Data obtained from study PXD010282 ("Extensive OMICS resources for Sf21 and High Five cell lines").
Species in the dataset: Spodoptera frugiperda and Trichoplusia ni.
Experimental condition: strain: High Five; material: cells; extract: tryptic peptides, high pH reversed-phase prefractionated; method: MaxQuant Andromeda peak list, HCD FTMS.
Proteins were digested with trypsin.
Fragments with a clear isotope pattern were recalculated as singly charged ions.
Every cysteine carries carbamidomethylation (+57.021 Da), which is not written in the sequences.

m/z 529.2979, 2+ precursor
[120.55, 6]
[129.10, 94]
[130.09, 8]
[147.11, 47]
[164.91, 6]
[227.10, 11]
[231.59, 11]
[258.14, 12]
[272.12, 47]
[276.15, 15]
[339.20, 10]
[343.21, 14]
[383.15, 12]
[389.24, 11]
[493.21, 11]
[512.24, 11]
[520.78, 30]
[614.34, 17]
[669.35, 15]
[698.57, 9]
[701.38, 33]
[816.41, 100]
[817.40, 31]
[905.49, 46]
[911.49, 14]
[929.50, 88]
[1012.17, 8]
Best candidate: KLDSPQIEK (very high, 99%)
Modified residues: none; Monoisotopic mass: 1056.5815 Da; Matched intensity: 69%; Bond coverage: 7 of 8; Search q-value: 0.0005; Source protein: Uncharacterized protein LOC113502786 isoform X1 (LOC113502786, A0A7E5WHV9); Location: 836-844; Protein's organism: Trichoplusia ni; Measured neutral mass: 1056.581 Da
Annotation:
816.41	y7
129.10	y1-H2O
929.50	y8
147.11	y1
701.38	y6
520.78	parent-NH3(2+)
614.34	y5
276.15	y2
669.35	b6
911.49	b8
258.14	y2-H2O
389.24	y3
339.20	b3-H2O
130.09	y1-NH3